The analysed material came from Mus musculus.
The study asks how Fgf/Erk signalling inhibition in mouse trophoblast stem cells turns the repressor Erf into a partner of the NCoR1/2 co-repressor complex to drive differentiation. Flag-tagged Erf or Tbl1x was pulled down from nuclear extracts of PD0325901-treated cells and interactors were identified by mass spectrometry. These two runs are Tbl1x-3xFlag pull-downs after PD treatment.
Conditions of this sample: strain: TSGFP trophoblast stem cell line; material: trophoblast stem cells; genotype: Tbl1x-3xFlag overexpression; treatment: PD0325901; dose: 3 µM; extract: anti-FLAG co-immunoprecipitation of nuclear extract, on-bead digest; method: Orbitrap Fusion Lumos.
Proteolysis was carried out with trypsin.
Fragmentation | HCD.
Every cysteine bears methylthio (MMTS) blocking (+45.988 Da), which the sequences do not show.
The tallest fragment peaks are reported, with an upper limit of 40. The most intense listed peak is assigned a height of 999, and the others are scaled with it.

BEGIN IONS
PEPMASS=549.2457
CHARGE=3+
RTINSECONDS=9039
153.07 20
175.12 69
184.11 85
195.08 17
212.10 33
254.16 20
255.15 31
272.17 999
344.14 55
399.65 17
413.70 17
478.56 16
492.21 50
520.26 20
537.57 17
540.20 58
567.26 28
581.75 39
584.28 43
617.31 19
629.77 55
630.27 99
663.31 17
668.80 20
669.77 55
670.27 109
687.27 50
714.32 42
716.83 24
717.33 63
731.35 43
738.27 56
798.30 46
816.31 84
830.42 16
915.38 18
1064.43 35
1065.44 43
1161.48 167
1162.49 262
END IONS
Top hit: none found